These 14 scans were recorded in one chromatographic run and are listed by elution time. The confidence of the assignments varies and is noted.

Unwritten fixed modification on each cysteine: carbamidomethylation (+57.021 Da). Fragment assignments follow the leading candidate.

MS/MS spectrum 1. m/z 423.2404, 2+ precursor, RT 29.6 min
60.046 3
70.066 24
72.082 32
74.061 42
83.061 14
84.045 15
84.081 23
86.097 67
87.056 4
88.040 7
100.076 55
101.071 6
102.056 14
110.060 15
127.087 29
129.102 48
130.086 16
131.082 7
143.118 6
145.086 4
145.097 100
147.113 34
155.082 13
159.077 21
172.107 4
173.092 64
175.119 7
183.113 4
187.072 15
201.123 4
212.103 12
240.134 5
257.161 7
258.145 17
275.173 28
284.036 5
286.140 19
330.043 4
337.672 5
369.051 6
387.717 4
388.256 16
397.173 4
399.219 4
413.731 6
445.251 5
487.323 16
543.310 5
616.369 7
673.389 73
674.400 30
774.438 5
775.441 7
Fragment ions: 147.113 -> y1, 275.173 -> y2, 388.256 -> y3, 487.323 -> y4, 616.369 -> y5, 673.389 -> y6, 774.438 -> y7, 173.092 -> b2, 129.102 -> y1-H2O, 130.086 -> y1-NH3, 257.161 -> y2-H2O, 258.145 -> y2-NH3, 155.082 -> b2-H2O, 212.103 -> b3-H2O, 145.097 -> a2, 131.082 -> internal-TG-CO, 159.077 -> internal-TG, 187.072 -> internal-GE, 286.140 -> internal-GEV, 72.082 -> immonium V, 74.061 -> immonium T, 84.045 -> immonium E-H2O, 84.081 -> immonium K-NH3, 86.097 -> immonium L/I, 101.071 -> immonium Q, 102.056 -> immonium E
Assignment: ATGEVLQK
Match probability: 0.99

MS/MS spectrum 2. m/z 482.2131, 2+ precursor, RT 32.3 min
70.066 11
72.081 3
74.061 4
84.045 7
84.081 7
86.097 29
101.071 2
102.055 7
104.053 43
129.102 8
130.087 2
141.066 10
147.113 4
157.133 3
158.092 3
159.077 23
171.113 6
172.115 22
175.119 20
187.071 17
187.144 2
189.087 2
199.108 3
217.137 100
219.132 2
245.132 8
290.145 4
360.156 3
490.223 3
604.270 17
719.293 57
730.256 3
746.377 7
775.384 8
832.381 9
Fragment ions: 175.119 -> y1, 290.145 -> y2, 490.223 -> y4, 604.270 -> y5, 719.293 -> y6, 832.381 -> y7, 245.132 -> b2, 360.156 -> b3, 158.092 -> y1-NH3, 217.137 -> a2, 84.045 -> immonium E-H2O, 86.097 -> immonium L/I, 102.055 -> immonium E, 104.053 -> immonium M
Assignment: MIDNAEDR
Match probability: 0.99

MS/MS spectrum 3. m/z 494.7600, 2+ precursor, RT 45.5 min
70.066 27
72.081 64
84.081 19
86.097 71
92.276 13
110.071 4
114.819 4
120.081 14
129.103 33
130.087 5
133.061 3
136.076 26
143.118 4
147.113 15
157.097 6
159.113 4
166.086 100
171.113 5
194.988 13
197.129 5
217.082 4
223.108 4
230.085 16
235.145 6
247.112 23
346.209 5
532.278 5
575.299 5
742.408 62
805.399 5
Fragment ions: 147.113 -> y1, 346.209 -> y4, 532.278 -> y6, 742.408 -> y8, 247.112 -> b2, 129.103 -> y1-H2O, 130.087 -> y1-NH3, 143.118 -> internal-LG-CO, 171.113 -> internal-LG, 70.066 -> immonium P, 72.081 -> immonium V, 84.081 -> immonium K-NH3, 86.097 -> immonium L/I
Assignment: VM(ox)PLGEAGAK
Match probability: 0.85
Close rivals: anything else [0.15]

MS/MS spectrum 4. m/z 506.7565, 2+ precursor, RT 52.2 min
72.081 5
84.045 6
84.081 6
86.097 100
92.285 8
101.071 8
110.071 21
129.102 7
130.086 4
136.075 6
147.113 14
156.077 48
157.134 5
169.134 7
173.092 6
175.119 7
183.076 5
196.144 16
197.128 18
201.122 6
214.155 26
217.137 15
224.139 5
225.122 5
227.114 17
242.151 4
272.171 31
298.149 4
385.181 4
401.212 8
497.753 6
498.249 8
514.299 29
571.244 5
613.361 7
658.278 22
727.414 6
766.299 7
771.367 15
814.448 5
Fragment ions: 156.077 -> y1, 227.114 -> y2, 298.149 -> y3, 385.181 -> y4, 571.244 -> y6, 658.278 -> y7, 771.367 -> y8, 242.151 -> b2, 224.139 -> b2-H2O, 225.122 -> b2-NH3, 101.071 -> a1, 214.155 -> a2, 497.753 -> prec-H2O++, 498.249 -> prec-NH3++, 201.122 -> internal-LS, 84.045 -> immonium Q-NH3, 86.097 -> immonium L/I, 110.071 -> immonium H
Assignment: QILSDASAAH
Match probability: 0.99

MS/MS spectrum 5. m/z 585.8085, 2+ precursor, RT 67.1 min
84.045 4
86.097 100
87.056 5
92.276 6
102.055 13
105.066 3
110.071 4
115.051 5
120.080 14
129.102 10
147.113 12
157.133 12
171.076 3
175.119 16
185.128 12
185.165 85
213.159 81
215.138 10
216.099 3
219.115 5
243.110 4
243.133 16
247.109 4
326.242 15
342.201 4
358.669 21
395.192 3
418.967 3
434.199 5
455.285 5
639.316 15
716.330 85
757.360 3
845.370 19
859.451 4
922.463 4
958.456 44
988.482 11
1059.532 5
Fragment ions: 175.119 -> y1, 434.199 -> y4, 716.330 -> y7, 358.669 -> y7++, 845.370 -> y8, 958.456 -> y9, 213.159 -> b2, 326.242 -> b3, 455.285 -> b4, 185.165 -> a2, 215.138 -> internal-LE-CO, 216.099 -> internal-AGS, 243.110 -> internal-NAG, 243.133 -> internal-LE, 342.201 -> internal-VLE, 84.045 -> immonium E-H2O, 86.097 -> immonium L/I, 87.056 -> immonium N, 102.055 -> immonium E
Assignment: IVLEPNAGSDR
Match probability: 0.99

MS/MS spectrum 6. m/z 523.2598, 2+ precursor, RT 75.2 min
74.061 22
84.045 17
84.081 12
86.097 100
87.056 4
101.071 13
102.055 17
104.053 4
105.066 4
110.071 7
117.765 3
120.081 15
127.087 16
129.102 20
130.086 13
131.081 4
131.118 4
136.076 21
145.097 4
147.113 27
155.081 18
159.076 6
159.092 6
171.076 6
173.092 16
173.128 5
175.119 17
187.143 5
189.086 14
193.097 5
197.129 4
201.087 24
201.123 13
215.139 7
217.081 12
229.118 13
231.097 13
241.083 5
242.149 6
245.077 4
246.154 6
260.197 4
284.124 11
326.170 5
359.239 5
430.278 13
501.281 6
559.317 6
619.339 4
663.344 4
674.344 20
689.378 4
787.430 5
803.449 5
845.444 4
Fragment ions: 175.119 -> y1, 246.154 -> y2, 359.239 -> y3, 430.278 -> y4, 559.317 -> y5, 674.344 -> y6, 787.430 -> y7, 241.083 -> b2-H2O, 102.055 -> a1, 231.097 -> a2, 84.045 -> immonium E-H2O, 86.097 -> immonium L/I
Assignment: EEIDEALAR
Match probability: 0.99

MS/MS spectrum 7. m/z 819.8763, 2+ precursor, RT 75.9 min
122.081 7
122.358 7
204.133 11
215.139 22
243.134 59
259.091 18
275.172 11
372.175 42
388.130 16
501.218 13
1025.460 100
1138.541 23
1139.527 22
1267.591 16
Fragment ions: 204.133 -> y2, 275.172 -> y3, 1025.460 -> y10, 1138.541 -> y11, 1267.591 -> y12, 243.134 -> b2, 372.175 -> b3, 501.218 -> b4, 215.139 -> a2, 259.091 -> internal-EE
Assignment: IEEELGAENTDYAGK
Match probability: 0.90

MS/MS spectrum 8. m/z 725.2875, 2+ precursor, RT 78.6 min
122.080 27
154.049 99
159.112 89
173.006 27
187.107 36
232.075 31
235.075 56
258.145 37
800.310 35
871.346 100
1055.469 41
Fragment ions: 800.310 -> y6, 871.346 -> y7, 1055.469 -> y9, 235.075 -> b2, 232.075 -> internal-CA
Assignment: SM(ox)CAIAACCDFK
Match probability: 0.90

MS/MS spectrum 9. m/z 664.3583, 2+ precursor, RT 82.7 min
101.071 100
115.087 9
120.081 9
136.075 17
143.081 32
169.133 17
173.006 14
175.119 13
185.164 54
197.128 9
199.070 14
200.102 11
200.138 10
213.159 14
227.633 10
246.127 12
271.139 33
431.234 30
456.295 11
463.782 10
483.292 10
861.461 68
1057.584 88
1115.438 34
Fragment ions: 175.119 -> y1, 431.234 -> y4, 861.461 -> y8, 1057.584 -> y10, 143.081 -> b2, 271.139 -> b3, 115.087 -> a2, 169.133 -> internal-PV-CO, 197.128 -> internal-PV, 200.102 -> internal-AQ, 101.071 -> immonium Q, 136.075 -> immonium Y
Assignment: AAQPVPYGLQAGR
Match probability: 0.90

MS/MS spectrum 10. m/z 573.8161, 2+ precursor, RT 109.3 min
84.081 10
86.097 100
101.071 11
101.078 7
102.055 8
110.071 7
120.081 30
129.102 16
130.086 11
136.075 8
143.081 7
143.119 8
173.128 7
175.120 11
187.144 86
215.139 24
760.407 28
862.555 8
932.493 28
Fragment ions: 175.120 -> y1, 760.407 -> y6, 932.493 -> y8, 215.139 -> b2, 187.144 -> a2, 86.097 -> immonium L/I, 120.081 -> immonium F
Assignment: TIATPNNFLR
Match probability: 0.90

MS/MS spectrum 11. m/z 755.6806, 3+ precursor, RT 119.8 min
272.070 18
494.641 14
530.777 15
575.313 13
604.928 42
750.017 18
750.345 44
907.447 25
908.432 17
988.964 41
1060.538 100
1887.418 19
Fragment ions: 575.313 -> y5, 1060.538 -> y10, 530.777 -> y10++, 907.447 -> y17++, 988.964 -> y18++, 272.070 -> b2-NH3, 750.017 -> prec-NH3+++, 750.345 -> prec-NH3+++ isotope
Assignment: QCYGTSEIEHPGSLMVATER
Match probability: 0.60
Close rivals: anything else [0.40]

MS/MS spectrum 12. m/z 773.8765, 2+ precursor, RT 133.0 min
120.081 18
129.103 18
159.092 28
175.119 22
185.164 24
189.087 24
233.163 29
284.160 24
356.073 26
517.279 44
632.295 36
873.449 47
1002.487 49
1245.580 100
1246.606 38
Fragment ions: 175.119 -> y1, 517.279 -> y5, 632.295 -> y6, 873.449 -> y8, 1002.487 -> y9, 1245.580 -> y11, 189.087 -> b2, 284.160 -> b3-H2O, 159.092 -> immonium W
Assignment: STIGWEQIDGAVDR
Match probability: 0.99

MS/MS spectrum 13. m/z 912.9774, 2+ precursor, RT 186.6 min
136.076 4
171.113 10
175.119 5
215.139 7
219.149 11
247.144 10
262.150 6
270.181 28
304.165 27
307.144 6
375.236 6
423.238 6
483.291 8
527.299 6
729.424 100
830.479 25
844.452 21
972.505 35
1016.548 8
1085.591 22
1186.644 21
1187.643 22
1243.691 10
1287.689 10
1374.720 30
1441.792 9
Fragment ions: 175.119 -> y1, 262.150 -> y2, 375.236 -> y3, 729.424 -> y7, 844.452 -> y8, 972.505 -> y9, 1085.591 -> y10, 1186.644 -> y11, 1287.689 -> y12, 1374.720 -> y13, 247.144 -> b2, 304.165 -> b3, 219.149 -> a2, 171.113 -> internal-GL, 215.139 -> internal-TL, 1187.643 -> y11 isotope
Assignment: VFGFSTTLQDPSGLLSR
Match probability: 0.99

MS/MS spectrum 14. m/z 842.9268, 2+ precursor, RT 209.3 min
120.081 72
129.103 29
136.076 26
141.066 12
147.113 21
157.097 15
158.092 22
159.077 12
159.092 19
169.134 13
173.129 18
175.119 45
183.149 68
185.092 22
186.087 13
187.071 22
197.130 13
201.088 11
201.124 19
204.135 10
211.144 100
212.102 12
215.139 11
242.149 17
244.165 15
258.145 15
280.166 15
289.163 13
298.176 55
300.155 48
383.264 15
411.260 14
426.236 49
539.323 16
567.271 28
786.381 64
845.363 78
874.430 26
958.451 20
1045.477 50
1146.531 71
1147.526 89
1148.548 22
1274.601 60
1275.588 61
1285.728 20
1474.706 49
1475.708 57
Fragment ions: 175.119 -> y1, 289.163 -> y3, 567.271 -> y5, 845.363 -> y7, 958.451 -> y8, 1045.477 -> y9, 1146.531 -> y10, 1274.601 -> y11, 1474.706 -> y13, 786.381 -> y14++, 211.144 -> b2, 298.176 -> b3, 411.260 -> b4, 539.323 -> b5, 158.092 -> y1-NH3, 280.166 -> b3-H2O, 183.149 -> a2, 383.264 -> a4, 157.097 -> internal-PS-CO, 173.129 -> internal-SL-CO, 185.092 -> internal-PS, 201.124 -> internal-SL, 242.149 -> internal-LQ, 426.236 -> internal-PSLQ, 120.081 -> immonium F, 136.076 -> immonium Y, 1147.526 -> y10 isotope, 1475.708 -> y13 isotope
Assignment: IPSLQTSLYDMFGGR
Match probability: 0.90

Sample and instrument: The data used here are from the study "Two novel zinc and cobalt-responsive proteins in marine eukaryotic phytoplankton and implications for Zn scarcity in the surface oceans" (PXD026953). The digesting enzyme was trypsin. Analysis was carried out on Q Exactive.